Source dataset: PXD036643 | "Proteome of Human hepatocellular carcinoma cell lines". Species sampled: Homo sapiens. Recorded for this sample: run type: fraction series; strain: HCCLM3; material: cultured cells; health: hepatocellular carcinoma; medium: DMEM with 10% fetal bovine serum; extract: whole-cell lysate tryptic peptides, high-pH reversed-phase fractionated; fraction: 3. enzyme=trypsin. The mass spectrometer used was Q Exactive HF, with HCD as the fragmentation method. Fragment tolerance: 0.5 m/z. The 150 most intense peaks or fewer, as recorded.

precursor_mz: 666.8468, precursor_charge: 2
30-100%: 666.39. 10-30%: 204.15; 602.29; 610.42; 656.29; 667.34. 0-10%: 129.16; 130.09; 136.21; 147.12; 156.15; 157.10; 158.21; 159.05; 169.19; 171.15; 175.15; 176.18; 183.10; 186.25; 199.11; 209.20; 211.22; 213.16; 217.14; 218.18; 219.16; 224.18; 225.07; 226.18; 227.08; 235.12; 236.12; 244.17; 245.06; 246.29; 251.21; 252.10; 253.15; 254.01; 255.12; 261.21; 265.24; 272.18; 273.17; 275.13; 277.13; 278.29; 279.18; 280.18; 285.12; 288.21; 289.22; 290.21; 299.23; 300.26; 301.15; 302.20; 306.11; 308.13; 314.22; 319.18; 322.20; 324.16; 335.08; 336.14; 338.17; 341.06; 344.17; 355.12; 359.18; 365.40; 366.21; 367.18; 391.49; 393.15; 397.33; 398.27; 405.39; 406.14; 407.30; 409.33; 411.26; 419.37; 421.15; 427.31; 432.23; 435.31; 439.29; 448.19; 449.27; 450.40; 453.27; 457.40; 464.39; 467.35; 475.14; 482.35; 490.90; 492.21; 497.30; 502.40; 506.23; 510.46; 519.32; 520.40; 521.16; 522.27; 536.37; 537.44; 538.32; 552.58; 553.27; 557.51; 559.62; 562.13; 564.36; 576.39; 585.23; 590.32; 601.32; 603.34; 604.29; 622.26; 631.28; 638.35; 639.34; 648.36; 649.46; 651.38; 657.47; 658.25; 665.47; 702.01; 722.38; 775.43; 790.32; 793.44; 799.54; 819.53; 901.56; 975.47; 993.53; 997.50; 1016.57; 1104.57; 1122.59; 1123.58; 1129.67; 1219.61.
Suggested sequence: LPESLHHSLDGK 0.99
PTMs: none; Monoisotopic mass: 1331.6834 Da; Precursor mass error: -3.2 ppm; Intensity explained: 21%; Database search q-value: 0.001; Protein: Sulfhydryl oxidase 2 (QSOX2, Q6ZRP7); Taxon: Homo sapiens; Precursor neutral mass: 1331.679 Da
Ions assigned: 610.42 y11++; 204.15 y2+; 656.29 y6+; 129.16 y1-H2O+; 519.32 y5+; 147.12 y1+; 901.56 b8+; 319.18 y3+; 793.44 y7+; 993.53 y9+; 432.23 y4+; 183.10 a2+; 639.34 y6-NH3+; 638.35 y6-H2O+; 1122.59 y10+; 1219.61 y11+; 657.47 y6+ isotope; 427.31 b4+; 1129.67 b10+; 1104.57 y10-H2O+; 211.22 b2+; 520.40 y5+ isotope; 1123.58 y10+ isotope; 775.43 y7-H2O+; 322.20 b3-H2O+